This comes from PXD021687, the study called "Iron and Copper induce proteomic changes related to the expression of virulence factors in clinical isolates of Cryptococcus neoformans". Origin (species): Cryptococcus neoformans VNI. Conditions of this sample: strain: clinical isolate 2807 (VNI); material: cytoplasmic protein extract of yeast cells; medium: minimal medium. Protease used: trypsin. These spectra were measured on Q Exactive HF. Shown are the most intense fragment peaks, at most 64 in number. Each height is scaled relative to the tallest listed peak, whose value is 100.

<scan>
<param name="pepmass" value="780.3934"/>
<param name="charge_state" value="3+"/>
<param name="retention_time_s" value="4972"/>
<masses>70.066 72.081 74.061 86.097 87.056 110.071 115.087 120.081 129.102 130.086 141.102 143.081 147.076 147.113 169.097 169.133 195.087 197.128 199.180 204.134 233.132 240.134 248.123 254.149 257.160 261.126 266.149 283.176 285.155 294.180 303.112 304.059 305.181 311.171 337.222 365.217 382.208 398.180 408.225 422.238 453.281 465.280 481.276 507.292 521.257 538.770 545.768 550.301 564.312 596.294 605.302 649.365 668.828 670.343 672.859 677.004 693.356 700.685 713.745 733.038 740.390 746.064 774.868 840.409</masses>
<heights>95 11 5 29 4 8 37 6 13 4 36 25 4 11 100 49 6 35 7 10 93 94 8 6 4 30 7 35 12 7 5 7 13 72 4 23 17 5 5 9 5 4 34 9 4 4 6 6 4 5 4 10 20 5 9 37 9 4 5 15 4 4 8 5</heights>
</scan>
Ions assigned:
- Imm-P, 70.066
- Imm-V, 72.081
- y1^2+, 74.061
- Imm-H, 110.071
- a2, 115.087
- Imm-F, 120.081
- y1-18, 129.102
- y1-17, 130.086
- b2, 143.081
- y1, 147.113
- y2, 204.134
- b3, 240.134
- int PVG, 254.149
- int PAP, 266.149
- a4, 283.176
- int VGGA, 285.155
- y3, 305.181
- b4, 311.171
- int PAPV, 365.217
- int PVGGA, 382.208
- int PYH, 398.180
- b5, 408.225
- int PAPVG, 422.238
- int PVGGAV, 481.276
- b6, 507.292
- y5, 521.257
- y10^2+, 538.770
- b7, 564.312
- y12^2+, 668.828
- y21^3+, 700.685
- y22^3+, 733.038
- y14^2+, 774.868
- y8, 840.409
Match: AAPAPVGGAVPDPYHVATFSETGK
Chance of being right: 99%
PTMs: none
Chemical formula: C106H159N27O33
Calculated mass: 2338.1594 Da
Error: -0.4 ppm
Cleavages seen: 14 of 23
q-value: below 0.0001
Species: Cryptococcus neoformans
Measured neutral mass: 2338.158 Da
Residues whose order the peaks leave open: G8-V10, P11-D12, P13-Y14, H15-V16, A17-F19, S20-E21